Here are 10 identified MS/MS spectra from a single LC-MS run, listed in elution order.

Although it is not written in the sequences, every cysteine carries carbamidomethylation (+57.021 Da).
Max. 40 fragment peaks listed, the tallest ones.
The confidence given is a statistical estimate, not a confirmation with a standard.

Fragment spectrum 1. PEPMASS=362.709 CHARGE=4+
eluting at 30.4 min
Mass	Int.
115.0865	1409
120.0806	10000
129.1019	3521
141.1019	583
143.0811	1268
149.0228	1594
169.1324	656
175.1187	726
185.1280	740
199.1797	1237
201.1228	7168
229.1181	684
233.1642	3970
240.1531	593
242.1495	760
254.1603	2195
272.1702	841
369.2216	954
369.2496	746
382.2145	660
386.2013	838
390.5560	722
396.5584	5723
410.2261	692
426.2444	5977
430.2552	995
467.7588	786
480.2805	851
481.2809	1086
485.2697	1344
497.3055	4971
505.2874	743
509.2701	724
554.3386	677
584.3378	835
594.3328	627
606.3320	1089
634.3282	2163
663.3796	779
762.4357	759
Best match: FLPRPPGEKGPPR (99%)
Cleavages seen: 7 of 12 | Protein match: H/ACA ribonucleoprotein complex subunit 1 (GAR1, Q9NY12) | Position in protein: 157-169 | Protein's organism: Homo sapiens
Peak annotations: y1+ (175.1187) | y2+ (272.1702) | y3+ (369.2216) | y4+ (426.2444) | y5+ (554.3386) | y9++ (467.7588) | y11++ (594.3328) | y11+++ (396.5584) | y2-H2O+ (254.1603) | y8-H2O++ (410.2261) | a2+ (233.1642) | PRPPG internal (505.2874) | PPGEK internal (509.2701) | PRPPGE internal (634.3282) | immonium F (120.0806)

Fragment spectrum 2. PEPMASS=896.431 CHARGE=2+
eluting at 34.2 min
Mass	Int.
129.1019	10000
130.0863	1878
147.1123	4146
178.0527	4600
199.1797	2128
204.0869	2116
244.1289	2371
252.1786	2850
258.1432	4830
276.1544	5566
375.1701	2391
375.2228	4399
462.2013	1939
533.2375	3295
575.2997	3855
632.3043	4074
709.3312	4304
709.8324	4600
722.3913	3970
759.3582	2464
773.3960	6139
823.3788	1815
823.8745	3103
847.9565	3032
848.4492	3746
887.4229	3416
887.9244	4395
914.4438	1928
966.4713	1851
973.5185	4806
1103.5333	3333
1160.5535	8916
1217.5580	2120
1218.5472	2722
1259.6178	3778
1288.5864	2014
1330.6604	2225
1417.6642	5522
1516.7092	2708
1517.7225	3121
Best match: MDKSAVGHEYVAEVEK (99%)
Cleavages seen: 12 of 15 | Protein match: Hematopoietic lineage cell-specific protein (HCLS1, P14317) | Position in protein: 94-109 | Protein's organism: Homo sapiens
Peak annotations: y1+ (147.1123) | y2+ (276.1544) | y3+ (375.2228) | y5+ (575.2997) | y8+ (966.4713) | y9+ (1103.5333) | y10+ (1160.5535) | y11+ (1259.6178) | y12+ (1330.6604) | y14++ (773.3960) | b3+ (375.1701) | b4+ (462.2013) | b5+ (533.2375) | b6+ (632.3043) | b11+ (1217.5580) | b12+ (1288.5864) | b14+ (1516.7092) | b15++ (823.3788) | y1-H2O+ (129.1019) | y1-NH3+ (130.0863) | y2-H2O+ (258.1432) | p-H2O++ (887.4229) | p-NH3++ (887.9244) | DK internal (244.1289) | b15++ isotope (823.8745) | b14+ isotope (1517.7225)

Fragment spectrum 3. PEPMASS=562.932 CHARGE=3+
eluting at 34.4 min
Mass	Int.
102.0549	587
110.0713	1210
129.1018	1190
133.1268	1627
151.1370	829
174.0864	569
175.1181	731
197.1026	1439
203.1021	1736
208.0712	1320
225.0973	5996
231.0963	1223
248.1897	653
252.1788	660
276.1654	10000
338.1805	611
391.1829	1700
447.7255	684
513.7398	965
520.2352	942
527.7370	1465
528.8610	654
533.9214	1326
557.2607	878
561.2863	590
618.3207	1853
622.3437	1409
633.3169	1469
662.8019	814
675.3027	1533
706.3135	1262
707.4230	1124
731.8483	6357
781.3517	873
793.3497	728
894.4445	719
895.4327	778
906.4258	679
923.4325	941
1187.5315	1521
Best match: SHLDRGDLCLEDTR (99%)
Cleavages seen: 9 of 13 | Protein match: High affinity 3',5'-cyclic-AMP phosphodiesterase 7A (PDE7A, Q13946) | Position in protein: 335-348 | Protein's organism: Homo sapiens
Peak annotations: y1+ (175.1181) | y2+ (276.1654) | y4+ (520.2352) | y5+ (633.3169) | y6+ (793.3497) | y7+ (906.4258) | y11++ (675.3027) | y12++ (731.8483) | y13+++ (533.9214) | b2+ (225.0973) | b3+ (338.1805) | b7+ (781.3517) | b7++ (391.1829) | b8+ (894.4445) | b8++ (447.7255) | b9++ (527.7370) | b12++ (706.3135) | a2+ (197.1026) | p-NH3+++ (557.2607) | immonium E (102.0549) | immonium H (110.0713)

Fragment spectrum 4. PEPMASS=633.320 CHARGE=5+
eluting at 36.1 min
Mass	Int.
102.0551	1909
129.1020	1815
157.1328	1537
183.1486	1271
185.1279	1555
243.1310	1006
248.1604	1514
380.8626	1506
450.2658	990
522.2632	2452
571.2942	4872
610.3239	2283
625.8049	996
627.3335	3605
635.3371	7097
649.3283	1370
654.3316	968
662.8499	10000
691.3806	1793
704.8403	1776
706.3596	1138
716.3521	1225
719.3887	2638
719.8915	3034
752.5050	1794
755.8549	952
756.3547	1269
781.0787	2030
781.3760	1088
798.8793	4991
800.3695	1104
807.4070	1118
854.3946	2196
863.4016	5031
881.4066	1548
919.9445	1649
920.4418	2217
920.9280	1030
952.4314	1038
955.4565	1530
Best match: RKENKGNDTPLALESTNTEKETSLEETK (90%)
Cleavages seen: 10 of 27 | Protein match: E3 ubiquitin-protein ligase HUWE1 (HUWE1, Q7Z6Z7) | Position in protein: 1714-1741 | Protein's organism: Homo sapiens
Peak annotations: y2+ (248.1604) | y6+ (706.3596) | y7+ (807.4070) | y12++ (704.8403) | y14++ (798.8793) | y15++ (863.4016) | y16++ (919.9445) | y17++ (955.4565) | b9++ (522.2632) | b10+++ (380.8626) | b11++ (627.3335) | b12++ (662.8499) | b13++ (719.3887) | y1-H2O+ (129.1020) | y15-H2O++ (854.3946) | b12-NH3++ (654.3316) | LA-CO internal (157.1328) | LA internal (185.1279) | LE internal (243.1310) | immonium E (102.0551) | b13++ isotope (719.8915) | y16++ isotope (920.4418)

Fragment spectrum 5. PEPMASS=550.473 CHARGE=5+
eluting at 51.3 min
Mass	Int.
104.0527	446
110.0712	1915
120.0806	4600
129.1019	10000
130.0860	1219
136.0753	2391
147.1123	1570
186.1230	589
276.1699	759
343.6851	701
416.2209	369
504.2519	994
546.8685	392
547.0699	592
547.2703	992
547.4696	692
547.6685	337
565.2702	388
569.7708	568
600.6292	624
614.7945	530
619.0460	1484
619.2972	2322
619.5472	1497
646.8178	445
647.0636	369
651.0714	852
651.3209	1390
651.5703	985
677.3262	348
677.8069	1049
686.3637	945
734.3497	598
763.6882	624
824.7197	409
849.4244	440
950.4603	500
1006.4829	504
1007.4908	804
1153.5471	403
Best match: FKGKEETEGFKIDTMGTYHGMTLK (99%)
Cleavages seen: 12 of 23 | Protein match: Parafibromin (CDC73, Q6P1J9) | Position in protein: 298-321 | Protein's organism: Homo sapiens
Peak annotations: y1+ (147.1123) | y6+ (686.3637) | y6++ (343.6851) | y7+ (849.4244) | y9+ (1007.4908) | y9++ (504.2519) | y10++ (569.7708) | y12++ (677.8069) | y13++ (734.3497) | y16+++ (600.6292) | y18+++ (677.3262) | b2+ (276.1699) | b9+ (1006.4829) | b10+ (1153.5471) | y1-H2O+ (129.1019) | y1-NH3+ (130.0860) | p-H2O^5 (546.8685) | p-NH3^5 (547.0699) | KG internal (186.1230) | immonium M (104.0527) | immonium H (110.0712) | immonium F (120.0806) | immonium Y (136.0753) | p-NH3^5 isotope (547.2703) | p-NH3^5 2nd isotope (547.4696) | p-NH3^5 3rd isotope (547.6685)

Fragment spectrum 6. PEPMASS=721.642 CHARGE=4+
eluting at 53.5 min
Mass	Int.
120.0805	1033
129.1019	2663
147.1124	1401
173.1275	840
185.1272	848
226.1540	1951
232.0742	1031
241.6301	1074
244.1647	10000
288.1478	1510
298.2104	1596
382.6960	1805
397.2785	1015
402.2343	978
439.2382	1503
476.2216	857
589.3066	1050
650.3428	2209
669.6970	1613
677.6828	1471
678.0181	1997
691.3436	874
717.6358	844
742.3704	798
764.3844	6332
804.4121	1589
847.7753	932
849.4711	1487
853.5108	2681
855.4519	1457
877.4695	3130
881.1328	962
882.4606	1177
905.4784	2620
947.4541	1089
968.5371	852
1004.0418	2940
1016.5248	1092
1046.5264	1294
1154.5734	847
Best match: RMPPPANLPSLKAENKGNDPNVSLVPK (90%)
Cleavages seen: 11 of 26 | Protein match: Protein PRRC2A (PRRC2A, P48634) | Position in protein: 55-81 | Protein's organism: Homo sapiens
Peak annotations: y1+ (147.1124) | y2+ (244.1647) | y8+ (853.5108) | y9+ (968.5371) | y16++ (855.4519) | y19++ (1004.0418) | y19+++ (669.6970) | b2+ (288.1478) | b4++ (241.6301) | b6+ (650.3428) | b7+ (764.3844) | b7++ (382.6960) | b8+ (877.4695) | b8++ (439.2382) | b19+++ (677.6828) | b24+++ (847.7753) | y1-H2O+ (129.1019) | y2-H2O+ (226.1540) | a8+ (849.4711) | b19+++ isotope (678.0181)

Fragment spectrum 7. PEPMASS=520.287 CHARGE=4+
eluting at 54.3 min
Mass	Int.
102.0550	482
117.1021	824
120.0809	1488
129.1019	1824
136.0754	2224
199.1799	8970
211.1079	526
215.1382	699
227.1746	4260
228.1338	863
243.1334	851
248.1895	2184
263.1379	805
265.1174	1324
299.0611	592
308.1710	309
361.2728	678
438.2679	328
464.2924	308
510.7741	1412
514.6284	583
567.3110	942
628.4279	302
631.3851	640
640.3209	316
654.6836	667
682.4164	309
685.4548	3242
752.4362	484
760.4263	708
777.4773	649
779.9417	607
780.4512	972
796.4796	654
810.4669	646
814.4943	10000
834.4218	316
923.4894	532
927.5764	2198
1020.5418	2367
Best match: VQEYPTLKVPYETLNKR (90%)
Cleavages seen: 6 of 16 | Protein match: E3 ubiquitin-protein transferase MAEA (MAEA, Q7L5Y9) | Position in protein: 16-32 | Protein's organism: Homo sapiens
Peak annotations: y5+ (631.3851) | y6+ (760.4263) | y7+ (923.4894) | y8+ (1020.5418) | y8++ (510.7741) | y13++ (779.9417) | b2+ (228.1338) | b2-NH3+ (211.1079) | immonium E (102.0550) | immonium Y (136.0754)

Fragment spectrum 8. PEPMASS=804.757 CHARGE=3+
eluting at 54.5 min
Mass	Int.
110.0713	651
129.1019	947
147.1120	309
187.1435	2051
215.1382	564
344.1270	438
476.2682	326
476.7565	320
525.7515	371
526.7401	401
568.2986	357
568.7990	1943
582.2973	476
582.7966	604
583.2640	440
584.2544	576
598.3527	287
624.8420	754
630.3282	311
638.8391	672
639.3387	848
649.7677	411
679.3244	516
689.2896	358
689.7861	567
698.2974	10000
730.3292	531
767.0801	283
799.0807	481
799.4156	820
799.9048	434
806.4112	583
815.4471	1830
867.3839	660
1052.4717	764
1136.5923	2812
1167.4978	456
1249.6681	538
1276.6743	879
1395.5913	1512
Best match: KGFSCVKNELLPSHPLELSEK (90%)
Cleavages seen: 8 of 20 | Protein match: Proteasome maturation protein (POMP, Q9Y244) | Position in protein: 33-53 | Protein's organism: Homo sapiens
Peak annotations: y1+ (147.1120) | y4+ (476.2682) | y7+ (815.4471) | y8++ (476.7565) | y10+ (1136.5923) | y10++ (568.7990) | y11+ (1249.6681) | b6+ (679.3244) | b9++ (525.7515) | b10++ (582.2973) | b11+ (1276.6743) | b11++ (638.8391) | b14++ (799.4156) | y1-H2O+ (129.1019) | b11-NH3++ (630.3282) | p-NH3+++ (799.0807) | immonium H (110.0713) | b10++ isotope (582.7966) | b11++ isotope (639.3387)

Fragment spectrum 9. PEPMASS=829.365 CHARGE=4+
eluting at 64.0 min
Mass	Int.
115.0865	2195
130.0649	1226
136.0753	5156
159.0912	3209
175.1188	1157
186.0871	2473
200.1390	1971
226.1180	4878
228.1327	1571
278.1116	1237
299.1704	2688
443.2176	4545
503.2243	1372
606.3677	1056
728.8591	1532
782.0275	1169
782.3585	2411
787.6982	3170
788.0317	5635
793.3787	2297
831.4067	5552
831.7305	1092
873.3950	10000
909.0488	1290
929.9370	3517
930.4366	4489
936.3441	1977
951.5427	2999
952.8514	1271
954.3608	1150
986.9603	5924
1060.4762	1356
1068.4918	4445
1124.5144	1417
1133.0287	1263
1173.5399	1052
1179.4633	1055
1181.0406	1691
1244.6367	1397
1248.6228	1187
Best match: WTCTSSGSSPQYNICEQMIQIREDHMR (90%)
Cleavages seen: 9 of 26 | Protein match: Cytoplasmic FMR1-interacting protein 1 (CYFIP1, Q7L576) | Position in protein: 332-358 | Protein's organism: Homo sapiens
Peak annotations: y1+ (175.1188) | y3+ (443.2176) | y11++ (728.8591) | y12++ (793.3787) | y13++ (873.3950) | y14++ (929.9370) | y15++ (986.9603) | y16++ (1068.4918) | y18++ (1181.0406) | y18+++ (787.6982) | b9+ (954.3608) | b11+ (1179.4633) | b9-H2O+ (936.3441) | NI-CO internal (200.1390) | PQ internal (226.1180) | NI internal (228.1327) | YN internal (278.1116) | PQYN internal (503.2243) | immonium Y (136.0753) | immonium W (159.0912) | y18+++ isotope (788.0317) | y14++ isotope (930.4366)

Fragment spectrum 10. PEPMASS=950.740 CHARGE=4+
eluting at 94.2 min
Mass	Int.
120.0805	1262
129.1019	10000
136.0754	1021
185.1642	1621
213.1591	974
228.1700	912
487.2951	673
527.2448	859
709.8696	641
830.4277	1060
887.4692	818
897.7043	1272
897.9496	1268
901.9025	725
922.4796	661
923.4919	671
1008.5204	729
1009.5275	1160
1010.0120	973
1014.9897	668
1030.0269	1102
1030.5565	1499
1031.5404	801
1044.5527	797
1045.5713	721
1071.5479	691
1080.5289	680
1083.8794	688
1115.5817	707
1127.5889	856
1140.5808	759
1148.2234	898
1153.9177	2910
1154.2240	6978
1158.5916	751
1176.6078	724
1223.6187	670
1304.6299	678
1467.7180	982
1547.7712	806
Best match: IVKPNGEKPDEFESGISQALLELEMN(+0.98)SDLKAQLR (85%); else IVKPNGEKPDEFESGISQALLELEMNSDLKAQ(+0.98)LR (5%)
Cleavages seen: 12 of 33 | Protein match: Small ribosomal subunit protein eS7 (RPS7, P62081) | Position in protein: 8-41 | Protein's organism: Homo sapiens
Peak annotations (top candidate): y4+ (487.2951) | y9+ (1045.5713) | y10+ (1176.6078) | y12++ (709.8696) | y13+ (1547.7712) | y15++ (887.4692) | y18++ (1030.5565) | y20++ (1115.5817) | y22++ (1223.6187) | y26++ (1467.7180) | y31+++ (1153.9177) | y32++++ (897.7043) | b2+ (213.1591) | y10-H2O+ (1158.5916) | a2+ (185.1642) | immonium F (120.0805) | y32++++ isotope (897.9496)

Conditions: Species sampled: Homo sapiens. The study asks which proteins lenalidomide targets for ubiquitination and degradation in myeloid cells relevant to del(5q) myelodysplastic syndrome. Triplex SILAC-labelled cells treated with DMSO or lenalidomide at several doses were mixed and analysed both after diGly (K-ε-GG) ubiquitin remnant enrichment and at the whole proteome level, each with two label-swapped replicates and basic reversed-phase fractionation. Experimental condition: extract: whole proteome; method: triplex SILAC (light/medium/heavy), basic reversed-phase fractionation, Q Exactive; silac mix: light lenalidomide 1 uM, medium lenalidomide 10 uM, heavy DMSO; fraction: 12. Protease used: trypsin. Fragmentation was done with HCD.